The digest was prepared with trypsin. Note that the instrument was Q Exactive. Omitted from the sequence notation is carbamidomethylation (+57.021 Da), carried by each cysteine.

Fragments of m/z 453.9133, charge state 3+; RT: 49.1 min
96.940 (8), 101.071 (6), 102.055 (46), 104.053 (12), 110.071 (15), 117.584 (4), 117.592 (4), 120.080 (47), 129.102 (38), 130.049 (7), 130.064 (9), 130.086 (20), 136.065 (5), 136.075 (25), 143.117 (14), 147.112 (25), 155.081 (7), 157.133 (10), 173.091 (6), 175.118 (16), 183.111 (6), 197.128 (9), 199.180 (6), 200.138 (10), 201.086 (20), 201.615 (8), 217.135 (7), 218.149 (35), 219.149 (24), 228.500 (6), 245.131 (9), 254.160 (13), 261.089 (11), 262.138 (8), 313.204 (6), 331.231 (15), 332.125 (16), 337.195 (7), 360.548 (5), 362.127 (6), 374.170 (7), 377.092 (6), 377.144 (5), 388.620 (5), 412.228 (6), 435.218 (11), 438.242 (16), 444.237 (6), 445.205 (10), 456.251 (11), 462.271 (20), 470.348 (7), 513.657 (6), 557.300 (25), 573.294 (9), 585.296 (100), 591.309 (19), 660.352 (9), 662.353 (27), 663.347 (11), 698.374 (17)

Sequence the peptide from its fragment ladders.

The uncharged mass of the precursor at m/z 453.9133 (3+) is 1358.718 Da.

y series, read from the C-terminus, beginning at water plus a proton (19.018):
y1 147.112: +128.094 = K
y2 218.149: +71.037 = A
y3 331.231: +113.082 = L/I
y4 462.271: +131.040 = M
y5 591.309: +129.038 = E
y6 662.353: +71.044 = A
Last y ion to whole peptide (MH+): 697.37 = residues not identified by this step

b series, reading in from the N-terminus, initial value a proton (1.007):
b2 254.160: +253.153 = a gap that fits P + R (order open)
b4 456.251: +202.091 = a gap that fits A + M, or T + T (order open)
b5 585.296: +129.045 = E
b6 698.374: +113.078 = L/I

What the steps support is {253.153}{202.091}ELAEMLAK; they leave the rest open. L = Leu or Ile.

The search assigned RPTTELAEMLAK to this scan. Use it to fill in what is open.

253.153 = RP (calculated 253.154)
202.091 = TT (calculated 202.095)
The peptide's calculated mass is 1358.723 Da.

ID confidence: 0.99
Peaks accounted for:
147.112 → y1
218.149 → y2
331.231 → y3
462.271 → y4
591.309 → y5
662.353 → y6
254.160 → b2
456.251 → b4
585.296 → b5
698.374 → b6
129.102 → y1-H2O
130.086 → y1-NH3
200.138 → y2-H2O
573.294 → y5-H2O
337.195 → b3-H2O
438.242 → b4-H2O
557.300 → a5
332.125 → int. AEM
374.170 → int. EML
102.055 → immonium E
104.053 → immonium M